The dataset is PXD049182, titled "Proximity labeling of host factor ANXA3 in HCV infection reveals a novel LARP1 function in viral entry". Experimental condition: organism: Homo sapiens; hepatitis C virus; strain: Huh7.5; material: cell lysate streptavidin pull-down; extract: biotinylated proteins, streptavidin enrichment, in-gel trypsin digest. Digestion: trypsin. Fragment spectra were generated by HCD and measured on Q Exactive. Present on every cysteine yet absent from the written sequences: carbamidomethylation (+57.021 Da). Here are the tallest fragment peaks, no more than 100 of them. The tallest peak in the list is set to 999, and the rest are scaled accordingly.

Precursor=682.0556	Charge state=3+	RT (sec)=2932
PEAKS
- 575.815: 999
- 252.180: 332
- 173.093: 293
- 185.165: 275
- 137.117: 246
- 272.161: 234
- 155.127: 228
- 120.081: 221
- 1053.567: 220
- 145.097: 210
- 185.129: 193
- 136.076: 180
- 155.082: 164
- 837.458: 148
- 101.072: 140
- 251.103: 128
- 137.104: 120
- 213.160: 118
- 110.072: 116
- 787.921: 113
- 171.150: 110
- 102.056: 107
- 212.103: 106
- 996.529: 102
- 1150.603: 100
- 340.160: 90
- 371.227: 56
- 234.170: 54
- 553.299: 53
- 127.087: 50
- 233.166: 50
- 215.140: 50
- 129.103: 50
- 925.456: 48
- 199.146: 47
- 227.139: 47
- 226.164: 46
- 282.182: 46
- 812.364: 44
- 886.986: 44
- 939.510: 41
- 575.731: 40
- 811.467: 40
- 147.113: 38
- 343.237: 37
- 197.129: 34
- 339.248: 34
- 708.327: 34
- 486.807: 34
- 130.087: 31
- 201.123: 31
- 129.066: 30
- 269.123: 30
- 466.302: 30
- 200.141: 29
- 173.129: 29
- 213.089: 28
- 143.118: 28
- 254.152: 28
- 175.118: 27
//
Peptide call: TAVVVGTITDDVR[+10.0083]VQEVPK[+8.0142] (0.90)
Modifications: a heavy SILAC label on R13 and a heavy SILAC label on K19
Molecular formula: C76[13C]12H152N18[15N]6O30
Error: +5.8 ppm
Matched intensity: 38%
Cleavages seen: 7 of 18
Precursor neutral mass: 2043.145 Da
Order not fixed by the main ion series: T1-A2, G6-D11, V12-V17
Ion assignments: 155.127 [y1 +K[+8.0142]], 252.180 [y2 +P], 486.807 [y8++], 787.921 [y14++], 837.458 [y15++ +V], 886.986 [y16++ +V], 173.093 [b2 +TA], 272.161 [b3 +V], 371.227 [b4 +V], 137.117 [y1-H2O], 234.170 [y2-H2O], 155.082 [b2-H2O], 254.152 [b3-H2O], 939.510 [b10-H2O], 145.097 [a2], 343.237 [a4], 101.072 [imm(Q)], 102.056 [imm(E)]